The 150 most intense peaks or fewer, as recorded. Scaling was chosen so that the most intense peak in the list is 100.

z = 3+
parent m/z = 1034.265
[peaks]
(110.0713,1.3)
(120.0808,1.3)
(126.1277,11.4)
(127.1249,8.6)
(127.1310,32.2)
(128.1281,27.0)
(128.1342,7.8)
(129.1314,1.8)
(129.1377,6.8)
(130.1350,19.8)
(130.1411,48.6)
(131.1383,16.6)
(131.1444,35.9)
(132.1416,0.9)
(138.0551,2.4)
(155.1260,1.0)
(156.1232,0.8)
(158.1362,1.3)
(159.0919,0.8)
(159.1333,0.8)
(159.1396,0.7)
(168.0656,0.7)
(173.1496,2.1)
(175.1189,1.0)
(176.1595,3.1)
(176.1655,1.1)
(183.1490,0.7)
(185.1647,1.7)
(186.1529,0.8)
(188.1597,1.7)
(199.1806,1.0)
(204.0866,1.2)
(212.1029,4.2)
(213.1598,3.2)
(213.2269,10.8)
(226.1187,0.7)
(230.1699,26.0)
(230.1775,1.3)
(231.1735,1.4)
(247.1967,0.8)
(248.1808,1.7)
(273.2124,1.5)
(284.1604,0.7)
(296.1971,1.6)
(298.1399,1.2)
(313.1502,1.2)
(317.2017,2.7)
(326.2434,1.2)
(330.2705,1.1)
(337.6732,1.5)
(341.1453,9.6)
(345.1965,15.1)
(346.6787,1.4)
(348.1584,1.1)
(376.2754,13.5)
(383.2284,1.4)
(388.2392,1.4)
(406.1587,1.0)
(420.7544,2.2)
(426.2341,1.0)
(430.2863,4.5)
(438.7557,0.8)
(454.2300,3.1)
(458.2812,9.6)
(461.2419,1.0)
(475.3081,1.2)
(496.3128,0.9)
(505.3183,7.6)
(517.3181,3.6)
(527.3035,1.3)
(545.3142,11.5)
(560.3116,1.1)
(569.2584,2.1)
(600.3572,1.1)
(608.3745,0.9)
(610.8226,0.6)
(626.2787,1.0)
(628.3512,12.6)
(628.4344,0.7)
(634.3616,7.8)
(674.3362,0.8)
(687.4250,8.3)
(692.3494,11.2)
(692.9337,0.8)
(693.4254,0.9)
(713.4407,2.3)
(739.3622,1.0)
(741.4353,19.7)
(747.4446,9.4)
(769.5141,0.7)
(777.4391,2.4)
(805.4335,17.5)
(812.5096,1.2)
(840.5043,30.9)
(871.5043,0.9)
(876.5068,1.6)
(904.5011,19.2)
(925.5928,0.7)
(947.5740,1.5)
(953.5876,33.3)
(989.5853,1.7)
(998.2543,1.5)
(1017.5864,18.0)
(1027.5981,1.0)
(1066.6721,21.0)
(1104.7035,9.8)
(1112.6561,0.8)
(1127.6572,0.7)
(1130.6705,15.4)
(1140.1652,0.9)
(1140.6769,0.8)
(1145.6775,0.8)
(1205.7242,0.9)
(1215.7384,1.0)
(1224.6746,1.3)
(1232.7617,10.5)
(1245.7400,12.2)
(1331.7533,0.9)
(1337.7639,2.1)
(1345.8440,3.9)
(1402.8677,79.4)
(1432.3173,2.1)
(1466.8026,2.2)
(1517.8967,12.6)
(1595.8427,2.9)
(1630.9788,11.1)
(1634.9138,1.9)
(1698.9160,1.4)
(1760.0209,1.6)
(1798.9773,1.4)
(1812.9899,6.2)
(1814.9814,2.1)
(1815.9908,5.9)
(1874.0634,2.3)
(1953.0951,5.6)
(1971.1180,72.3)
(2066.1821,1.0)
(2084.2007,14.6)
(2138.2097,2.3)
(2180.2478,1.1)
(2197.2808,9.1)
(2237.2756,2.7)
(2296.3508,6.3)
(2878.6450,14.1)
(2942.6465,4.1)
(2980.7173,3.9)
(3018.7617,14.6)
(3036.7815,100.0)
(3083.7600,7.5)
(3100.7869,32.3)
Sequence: [TMT6plex]-DLSM[Oxidation]IVLLPNEIDGLQK[TMT6plex]LEEK[TMT6plex]
Chance of being right: 99%
PTMs: a TMT 6/10/11-plex tag on the N-terminus, oxidation on M4, a TMT 6/10/11-plex tag on K17 and a TMT 6/10/11-plex tag on K21
Formula: C130[13C]12H241N28[15N]3O42S
Theoretical neutral mass: 3099.7710 Da
Intensity explained: 76%
Residues the ladder does not order: none
Peak annotations: y1 376.2754, y2 505.3183, y3 634.3616, y4 747.4446, y5 1104.7035, y6 1232.7617, y7 1345.8440, y8 1402.8677, y9 1517.8967, y10 1630.9788, y11 1760.0209, y12 1874.0634, y13 1971.1180, y14 2084.2007, y15 2197.2808, y16 2296.3508, b1 345.1965, b2 458.2812, b3 545.3142, b4 692.3494, b5 805.4335, b6 904.5011, b7 1017.5864, b8 1130.6705, b13 1698.9160, y6-NH3 1215.7384, y6-NH3++ 608.3745, y8-H2O++ 692.9337, y8-NH3++ 693.4254, y11-H2O++ 871.5043, y13-H2O 1953.0951, y14-H2O 2066.1821, y15-NH3 2180.2478, y16-NH3++ 1140.1652, b3-H2O 527.3035, b4-CH4SO 628.3512, b4-H2O 674.3362, b5-CH4SO 741.4353, b6-CH4SO 840.5043, b7-CH4SO 953.5876, b8-CH4SO 1066.6721, b8-H2O 1112.6561, b13-CH4SO 1634.9138, a1 317.2017, a2 430.2863, a3 517.3181, a5 777.4391, a6 876.5068, a7 989.5853, precursor 3100.7869, internal IV-CO 185.1647, internal PN 212.1029, internal IV 213.1598, internal IVL 326.2434, internal PNE 341.1453, internal LSM[Oxidation] 348.1584, internal LPNE 454.2300, internal LSM[Oxidation]I 461.2419, internal PNEID 569.2584, internal PNEIDG 626.2787, whole tag 230.1699, tag reporter 126.1277, tag reporter 127.1249, tag reporter 127.1310, tag reporter 128.1281, tag reporter 128.1342, tag reporter 129.1314, tag reporter 129.1377, tag reporter 130.1350, tag reporter 130.1411, tag reporter 131.1383, tag reporter 131.1444, tag reporter M+1 132.1416, whole tag M+1 231.1735, y16-NH3++ M+1 1140.6769

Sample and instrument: The biological material was derived from Homo sapiens. Recorded for this sample: material: esophageal biopsy; multiplexed: Barrett's esophagus, paired adjacent normal and non-Barrett's control biopsies. The digest was prepared with trypsin. What were the spectra measured on? Q Exactive HF-X. Where isotope peaks gave a fragment's charge, it was converted to its singly charged m/z.